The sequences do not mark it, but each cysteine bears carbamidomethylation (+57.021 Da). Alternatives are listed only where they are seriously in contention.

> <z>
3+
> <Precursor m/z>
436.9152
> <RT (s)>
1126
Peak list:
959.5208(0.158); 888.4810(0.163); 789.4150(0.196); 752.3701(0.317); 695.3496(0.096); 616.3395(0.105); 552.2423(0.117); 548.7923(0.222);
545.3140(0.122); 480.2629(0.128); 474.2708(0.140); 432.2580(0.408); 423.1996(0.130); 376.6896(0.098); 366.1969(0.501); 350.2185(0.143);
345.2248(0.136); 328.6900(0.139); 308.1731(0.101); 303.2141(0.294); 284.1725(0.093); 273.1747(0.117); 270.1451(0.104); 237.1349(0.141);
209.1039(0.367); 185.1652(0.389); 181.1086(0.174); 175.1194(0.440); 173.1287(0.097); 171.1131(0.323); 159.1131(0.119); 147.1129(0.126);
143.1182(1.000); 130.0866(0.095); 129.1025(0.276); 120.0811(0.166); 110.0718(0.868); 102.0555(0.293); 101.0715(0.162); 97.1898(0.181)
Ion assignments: 175.1194 [y1], 303.2141 [y2], 432.2580 [y3], 273.1747 [y4^2], 789.4150 [y6], 888.4810 [y7], 959.5208 [y8], 480.2629 [y8^2], 548.7923 [y9^2], 366.1969 [y9^3], 350.2185 [b3], 328.6900 [y5-18^2], 185.1652 [a2], 308.1731 [int. VHA], 423.1996 [int. HAVN(+0.98)], 102.0555 [imm E], 110.0718 [imm H]
ID: LVHAVN(+0.98)EIEKR
Confidence: highly likely, 95%
Mods: deamidation on N6 | Bond coverage: 8 of 10 | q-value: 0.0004 | Precursor neutral mass: 1307.724 Da

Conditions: The protease here was trypsin. Spectra were acquired on Q Exactive HF.